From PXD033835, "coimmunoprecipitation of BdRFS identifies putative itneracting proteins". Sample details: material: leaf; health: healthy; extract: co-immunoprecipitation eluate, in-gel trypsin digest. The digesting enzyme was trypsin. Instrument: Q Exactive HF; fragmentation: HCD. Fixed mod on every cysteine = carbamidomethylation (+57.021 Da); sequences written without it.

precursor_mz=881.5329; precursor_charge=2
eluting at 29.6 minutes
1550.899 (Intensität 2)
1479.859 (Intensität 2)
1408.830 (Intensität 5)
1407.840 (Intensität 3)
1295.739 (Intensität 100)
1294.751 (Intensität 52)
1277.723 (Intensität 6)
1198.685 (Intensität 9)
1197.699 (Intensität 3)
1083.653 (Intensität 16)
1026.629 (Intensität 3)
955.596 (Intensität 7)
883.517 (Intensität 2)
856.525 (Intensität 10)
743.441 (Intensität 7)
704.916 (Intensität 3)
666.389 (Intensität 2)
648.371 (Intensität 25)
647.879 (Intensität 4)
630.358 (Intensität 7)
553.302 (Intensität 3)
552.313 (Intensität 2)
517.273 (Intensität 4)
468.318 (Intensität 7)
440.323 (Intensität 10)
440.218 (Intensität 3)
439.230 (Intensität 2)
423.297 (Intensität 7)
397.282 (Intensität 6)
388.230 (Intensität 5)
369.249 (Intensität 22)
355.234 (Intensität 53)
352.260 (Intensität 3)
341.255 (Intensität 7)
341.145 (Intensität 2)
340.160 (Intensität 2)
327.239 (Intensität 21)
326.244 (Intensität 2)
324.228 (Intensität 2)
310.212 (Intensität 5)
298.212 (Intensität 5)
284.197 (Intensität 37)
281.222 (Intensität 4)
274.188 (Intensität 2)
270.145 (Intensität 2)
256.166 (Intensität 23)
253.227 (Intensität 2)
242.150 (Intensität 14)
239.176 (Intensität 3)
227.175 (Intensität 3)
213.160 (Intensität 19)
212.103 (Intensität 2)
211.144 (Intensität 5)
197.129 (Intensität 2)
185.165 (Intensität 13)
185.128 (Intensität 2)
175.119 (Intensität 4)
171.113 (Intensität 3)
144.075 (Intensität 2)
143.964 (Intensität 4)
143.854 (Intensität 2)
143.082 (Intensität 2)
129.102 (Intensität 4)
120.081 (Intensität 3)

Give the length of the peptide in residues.
It contains 17 residues.

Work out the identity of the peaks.
355.234 b4, 1294.751 y12, 284.197 b3, 256.166 internal-AAL, 327.239 a4, 213.160 b2, 1083.653 y10, 242.150 internal-VAA, 185.165 a2, 440.323 a5, 856.525 y7, 743.441 y6, 468.318 b5, 630.358 y5, 955.596 y8, 397.282 internal-AVLL, 1277.723 y12-NH3, 388.230 y3, 211.144 internal-LP, 647.879 y12²⁺, 517.273 y4, 175.119 y1, 1407.840 y13, 171.113 internal-VA, 1197.699 y11, 227.175 internal-LL, 1026.629 y9, 212.103 internal-PN, 185.128 internal-AL, 326.244 internal-VLL, 340.160 internal-PNGA, 274.188 y2, 143.082 internal-AA, 552.313 internal-PNGAVL, 439.230 internal-PNGAV

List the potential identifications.
LVAALPNGAVLLLENVR - very strong

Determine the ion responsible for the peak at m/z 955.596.
At m/z 955.596 the ion is y8, which denotes the last 8 residues (VLLLENVR), charge 1+.